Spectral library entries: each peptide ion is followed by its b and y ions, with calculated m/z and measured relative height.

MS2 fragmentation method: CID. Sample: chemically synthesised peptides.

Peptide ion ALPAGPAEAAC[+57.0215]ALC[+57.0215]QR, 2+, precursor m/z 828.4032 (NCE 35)
282.18 1 b3
303.18 1 y2
353.22 1 b4
410.24 1 b5
463.21 4 y3
475.22 1 y8++
507.29 1 b6
575.26 1 y10++
576.29 2 y4
578.33 1 b7
623.79 2 y11++
647.33 2 y5
652.30 3 y12++
687.82 1 y13++
707.37 1 b8
736.34 100 y14++
778.41 2 b9
792.88 1 y15++
807.36 3 y6
849.45 1 b10
878.40 3 y7
949.43 3 y8
1009.48 2 b11
1078.48 1 y9
1080.51 1 b12
1149.51 1 y10
1193.60 3 b13
1246.57 6 y11
1303.59 3 y12
1353.63 1 b14
1374.63 1 y13
1471.68 1 y14
1481.69 1 b15

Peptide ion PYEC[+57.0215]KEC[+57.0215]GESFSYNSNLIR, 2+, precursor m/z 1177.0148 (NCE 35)
390.17 9 b3
401.29 6 y3
515.33 9 y4
550.20 16 b4
557.29 1 y9++
577.22 1 b9++
602.36 21 y5
665.33 1 y11++
678.29 23 b5
694.27 1 b11++
716.40 36 y6
737.78 1 b12++
807.33 13 b6
819.32 1 b13++
838.37 3 y14++
876.34 7 b14++
879.47 36 y7
902.42 11 y15++
919.85 2 b15++
966.50 79 y8
967.36 73 b7
976.87 1 b16++
982.44 76 y16++
1024.39 11 b8
1033.42 1 b17++
1113.57 55 y9
1128.49 24 y18++
1153.43 47 b9
1200.60 100 y10
1240.46 12 b10
1329.64 22 y11
1386.66 67 y12
1387.53 88 b11
1474.56 12 b12
1546.70 85 y13
1637.62 10 b13
1675.74 62 y14
1751.67 9 b14
1803.83 10 y15
1838.70 3 b15
1952.74 3 b16
1963.86 5 y16

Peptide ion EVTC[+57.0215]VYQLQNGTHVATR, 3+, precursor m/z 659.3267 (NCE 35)
229.12 1 b2
276.17 1 y2
292.17 1 y5++
330.17 1 b3
347.20 1 y3
371.20 4 y7++
428.23 9 y8++
446.27 1 y4
490.20 1 b4
492.25 10 y9++
548.80 18 y10++
583.33 54 y5
589.27 3 b5
612.83 26 y11++
684.38 1 y6
694.36 100 y12++
741.40 1 y7
743.89 28 y13++
752.33 1 b6
765.85 1 b13++
815.39 1 b14++
823.91 22 y14++
850.91 1 b15++
855.44 1 y8
874.43 33 y15++
880.39 1 b7
901.43 1 b16++
983.50 1 y9
993.47 1 b8
1096.59 1 y10
1121.53 1 b9
1486.78 1 y13

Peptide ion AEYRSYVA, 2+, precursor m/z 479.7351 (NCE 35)
189.12 7 y2
201.09 5 b2
304.15 1 b5++
352.19 1 y3
364.15 1 b3
379.70 1 y6++
385.68 9 b6++
435.21 100 b7++
439.22 1 y4
444.22 1 y7++
520.25 3 b4
595.32 1 y5
607.28 1 b5
758.38 13 y6
770.35 24 b6
869.42 16 b7
887.43 1 y7

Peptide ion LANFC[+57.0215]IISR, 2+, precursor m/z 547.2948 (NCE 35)
175.12 5 y1
185.13 14 b2
262.15 42 y2
299.17 16 b3
324.68 1 y5++
375.24 38 y3
398.21 4 y6++
446.24 29 b4
455.23 80 y7++
488.32 30 y4
490.75 13 y8++
606.27 10 b5
648.35 100 y5
719.35 12 b6
795.42 52 y6
832.44 19 b7
909.46 86 y7
919.47 4 b8
980.50 12 y8